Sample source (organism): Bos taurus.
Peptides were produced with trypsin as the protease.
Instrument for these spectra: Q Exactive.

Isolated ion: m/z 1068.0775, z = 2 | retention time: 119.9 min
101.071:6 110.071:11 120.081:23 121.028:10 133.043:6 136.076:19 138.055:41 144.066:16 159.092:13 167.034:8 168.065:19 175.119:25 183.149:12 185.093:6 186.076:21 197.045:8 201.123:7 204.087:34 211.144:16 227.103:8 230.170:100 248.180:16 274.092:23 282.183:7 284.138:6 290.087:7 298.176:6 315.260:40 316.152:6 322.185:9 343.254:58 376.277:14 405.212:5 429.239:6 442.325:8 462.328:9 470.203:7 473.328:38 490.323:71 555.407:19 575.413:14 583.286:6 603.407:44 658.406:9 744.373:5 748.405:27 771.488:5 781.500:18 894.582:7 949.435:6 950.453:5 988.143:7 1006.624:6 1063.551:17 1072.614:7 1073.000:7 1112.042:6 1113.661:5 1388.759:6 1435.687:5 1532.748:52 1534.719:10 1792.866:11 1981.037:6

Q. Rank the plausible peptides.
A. [+229.1629]-IFLPWADLSDLMVTER (very high, 99%)

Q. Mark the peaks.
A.
- 230.170: intact tag
- 490.323: b2
- 343.254: b1
- 1532.748: y13
- 603.407: b3
- 315.260: a1
- 748.405: y6
- 175.119: y1
- 120.081: immonium F
- 1063.551: y9
- 211.144: int(LP)
- 575.413: a3
- 159.092: immonium W
- 183.149: int(LP-CO)
- 1792.866: y15
- 462.328: a2
- 1072.614: b7
- 201.123: int(LS)
- 470.203: int(PWAD)
- 316.152: int(DLS)
- 284.138: int(PW)
- 583.286: int(PWADL)
- 405.212: y3
- 1435.687: y12
- 950.453: y8

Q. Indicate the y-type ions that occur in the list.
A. y1, y3, y6, y8, y9, y12, y13 and y15.

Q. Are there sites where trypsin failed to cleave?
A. None present.

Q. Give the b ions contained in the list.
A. b1, b2, b3 and b7.